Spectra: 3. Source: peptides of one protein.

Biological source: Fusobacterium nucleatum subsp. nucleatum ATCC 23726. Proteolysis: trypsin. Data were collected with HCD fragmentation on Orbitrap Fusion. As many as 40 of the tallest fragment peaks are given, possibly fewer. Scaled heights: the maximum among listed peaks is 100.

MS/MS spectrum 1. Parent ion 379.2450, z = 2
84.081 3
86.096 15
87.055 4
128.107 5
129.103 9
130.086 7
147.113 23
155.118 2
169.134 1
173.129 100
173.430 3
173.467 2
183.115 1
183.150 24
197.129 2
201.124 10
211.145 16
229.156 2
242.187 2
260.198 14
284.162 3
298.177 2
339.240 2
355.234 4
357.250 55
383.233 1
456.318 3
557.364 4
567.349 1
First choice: SLTVPLK 0.99
Marked peaks:
84.081  imm(K-NH3)
86.096  imm(L/I)
129.103  y(1)-H2O
130.086  y(1)-NH3
147.113  y(1)
169.134  internal VP-CO
173.129  a(2)
183.115  b(2)-H2O
183.150  internal PL-CO
197.129  internal VP
201.124  b(2)
211.145  internal PL
242.187  y(2)-H2O
260.198  y(2)
284.162  b(3)-H2O
298.177  internal TVP
339.240  y(3)-H2O
357.250  y(3)
383.233  b(4)-H2O
456.318  y(4)
557.364  y(5)

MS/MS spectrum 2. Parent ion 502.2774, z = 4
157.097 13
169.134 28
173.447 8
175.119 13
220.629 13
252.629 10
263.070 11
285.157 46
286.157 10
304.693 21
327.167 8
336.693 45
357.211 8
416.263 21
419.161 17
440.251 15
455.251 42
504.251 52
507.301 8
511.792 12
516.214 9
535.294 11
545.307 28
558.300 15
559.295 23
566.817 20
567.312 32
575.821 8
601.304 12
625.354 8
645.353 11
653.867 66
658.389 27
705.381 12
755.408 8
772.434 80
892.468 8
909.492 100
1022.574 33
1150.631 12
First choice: LKDM[Oxidation]PVGVQIHNIELQR 0.99
Marked peaks:
157.097  internal VG
175.119  y(1)
252.629  b(4)++
263.070  internal DM[Oxidation]
285.157  internal GVQ
357.211  b(3)
416.263  y(3)
440.251  b(4)-CH4SO
455.251  y(7)++
504.251  b(4)
511.792  y(8)++
545.307  y(4)
566.817  y(9)-H2O++
567.312  y(9)-NH3++
575.821  y(9)++
601.304  b(5)
625.354  y(10)++
645.353  y(11)-NH3++
653.867  y(11)++
658.389  y(5)
755.408  y(6)-NH3
772.434  y(6)
892.468  y(7)-NH3
909.492  y(7)
1022.574  y(8)
1150.631  y(9)

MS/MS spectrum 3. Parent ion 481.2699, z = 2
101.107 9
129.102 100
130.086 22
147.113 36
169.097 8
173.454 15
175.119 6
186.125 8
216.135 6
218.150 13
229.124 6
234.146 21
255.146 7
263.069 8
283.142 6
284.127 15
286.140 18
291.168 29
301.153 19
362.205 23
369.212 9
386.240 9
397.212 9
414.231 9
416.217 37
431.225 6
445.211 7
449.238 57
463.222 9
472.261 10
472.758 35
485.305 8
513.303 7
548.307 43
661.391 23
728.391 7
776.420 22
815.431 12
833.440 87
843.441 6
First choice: KGDIVSAGSK 0.99
Marked peaks:
101.107  a(1)
129.102  y(1)-H2O
130.086  y(1)-NH3
147.113  y(1)
169.097  b(2)-NH3
186.125  b(2)
216.135  y(2)-H2O
234.146  y(2)
283.142  b(3)-H2O
284.127  b(3)-NH3
286.140  internal GDI
291.168  y(3)
301.153  b(3)
362.205  y(4)
397.212  b(4)-NH3
431.225  y(5)-H2O
449.238  y(5)
472.261  prec-H2O++
472.758  prec-NH3++
513.303  b(5)
548.307  y(6)
661.391  y(7)
728.391  b(8)
776.420  y(8)
815.431  b(9)
833.440  y(9)

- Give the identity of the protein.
  Large ribosomal subunit protein uL2 (rplB, Q8RIF8).

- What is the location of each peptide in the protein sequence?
  SLTVPLK (32-38), KGDIVSAGSK (112-121), LKDMPVGVQIHNIELQR (132-148).

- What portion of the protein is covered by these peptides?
  Sequence coverage is 12% (34 of 276 residues).